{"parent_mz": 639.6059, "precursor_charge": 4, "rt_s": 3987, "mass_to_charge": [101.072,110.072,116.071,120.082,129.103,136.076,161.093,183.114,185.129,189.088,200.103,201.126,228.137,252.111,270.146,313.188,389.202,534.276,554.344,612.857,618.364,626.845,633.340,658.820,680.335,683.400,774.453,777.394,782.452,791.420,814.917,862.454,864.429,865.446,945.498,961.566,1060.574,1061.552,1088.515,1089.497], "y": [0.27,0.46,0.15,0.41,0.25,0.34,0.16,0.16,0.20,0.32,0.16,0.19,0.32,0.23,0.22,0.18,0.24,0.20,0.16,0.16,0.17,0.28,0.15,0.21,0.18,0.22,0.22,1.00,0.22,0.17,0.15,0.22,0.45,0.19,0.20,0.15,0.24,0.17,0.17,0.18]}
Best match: HNFLTSKPTLILLNVSPQDYVR
Confidence: fairly high
PTMs: none; Chemical formula: C117H187N31O33; Calculated mass: 2554.3908 Da; Mass error: +1.5 ppm; Intensity explained: 53%; Cleavages seen: 5 of 21; Source protein: Obg-like ATPase homolog (YLF2, P38746); Location: 217-238; Taxon: Saccharomyces cerevisiae; Observed mass: 2554.394 Da
Assignments: 777.394: y6 | 110.072: imm(H) | 864.429: y7 | 120.082: imm(F) | 136.076: imm(Y) | 228.137: internal LN | 189.088: internal TS | 101.072: imm(Q) | 389.202: y6^2 | 252.111: b2 | 683.400: b12^2 | 534.276: y4-H2O | 945.498: y8-H2O | 680.335: y5 | 313.188: internal SKP | 161.093: internal TS-CO

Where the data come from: Derived from Saccharomyces cerevisiae. Sample conditions: material: mitochondria; genotype: wild type; method: Orbitrap Exploris 480, DDA positive mode. The sample was digested using trypsin. Precursors were fragmented using HCD.